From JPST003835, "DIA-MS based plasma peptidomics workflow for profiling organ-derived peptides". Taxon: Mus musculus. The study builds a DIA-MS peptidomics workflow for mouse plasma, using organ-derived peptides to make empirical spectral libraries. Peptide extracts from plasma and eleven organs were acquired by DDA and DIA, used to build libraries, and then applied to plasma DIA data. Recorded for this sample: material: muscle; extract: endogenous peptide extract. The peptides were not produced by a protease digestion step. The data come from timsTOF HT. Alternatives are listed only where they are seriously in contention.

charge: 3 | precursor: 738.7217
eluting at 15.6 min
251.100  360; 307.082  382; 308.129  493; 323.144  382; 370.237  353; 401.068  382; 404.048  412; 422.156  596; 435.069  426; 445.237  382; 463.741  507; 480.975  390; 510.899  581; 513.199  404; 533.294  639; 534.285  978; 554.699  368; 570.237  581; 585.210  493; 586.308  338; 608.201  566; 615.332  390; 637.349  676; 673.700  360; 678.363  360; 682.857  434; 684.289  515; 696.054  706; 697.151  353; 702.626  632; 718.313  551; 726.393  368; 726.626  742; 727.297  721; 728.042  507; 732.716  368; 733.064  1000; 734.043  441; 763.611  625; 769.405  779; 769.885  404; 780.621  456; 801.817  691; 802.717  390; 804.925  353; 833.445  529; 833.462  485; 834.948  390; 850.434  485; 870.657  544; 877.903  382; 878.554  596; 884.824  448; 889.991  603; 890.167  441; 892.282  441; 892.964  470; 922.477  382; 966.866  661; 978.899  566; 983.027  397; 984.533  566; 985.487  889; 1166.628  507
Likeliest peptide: SYGQLKSSGQLKSGGSAFGQVK
Probability correct: 0.90
PTMs: none; Molecular formula: C96H156N28O32; Calculated monoisotopic mass: 2213.1440 Da; Precursor error: -0.3 ppm; Explained intensity: 14%; Bond coverage: 7 of 21
Peak assignments: b2 251.100; b3 308.129; y11 2+ 533.294; b13 2+ 682.857; p-H2O 3+ 732.716; y16 2+ 769.405; y17 2+ 833.445; y9 850.434; y18 2+ 889.991